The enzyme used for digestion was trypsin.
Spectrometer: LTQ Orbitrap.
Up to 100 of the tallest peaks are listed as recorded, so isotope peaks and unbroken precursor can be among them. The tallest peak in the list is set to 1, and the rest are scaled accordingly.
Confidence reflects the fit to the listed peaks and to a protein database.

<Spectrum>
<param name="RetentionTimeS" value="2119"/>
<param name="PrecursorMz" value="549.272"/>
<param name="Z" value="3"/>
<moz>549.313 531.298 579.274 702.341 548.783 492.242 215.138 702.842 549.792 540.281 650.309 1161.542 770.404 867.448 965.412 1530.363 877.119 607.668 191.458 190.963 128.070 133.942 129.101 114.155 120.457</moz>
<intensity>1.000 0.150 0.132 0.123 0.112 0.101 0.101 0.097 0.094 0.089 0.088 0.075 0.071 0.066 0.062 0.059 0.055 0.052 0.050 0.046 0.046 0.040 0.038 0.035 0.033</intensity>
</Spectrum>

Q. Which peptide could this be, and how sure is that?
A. LENKPVGEEASSETR
Confidence: 0.99

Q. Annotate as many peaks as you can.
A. {"215.138": "a2+", "492.242": "y4+", "579.274": "y5+", "650.309": "y6+", "702.341": "y13++", "702.842": "y13++ isotope", "867.448": "b8+", "965.412": "y9+", "1161.542": "y11+"}

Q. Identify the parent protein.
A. E3 ubiquitin-protein ligase UPL1 (UPL1, Q8GY23), residues 2984 to 2998 (shared; other genes: 4).

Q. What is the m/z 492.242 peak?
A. m/z 492.242 is due to y4+, that is, the last 4 residues (SETR), charge 1+.

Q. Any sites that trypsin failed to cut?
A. No, none.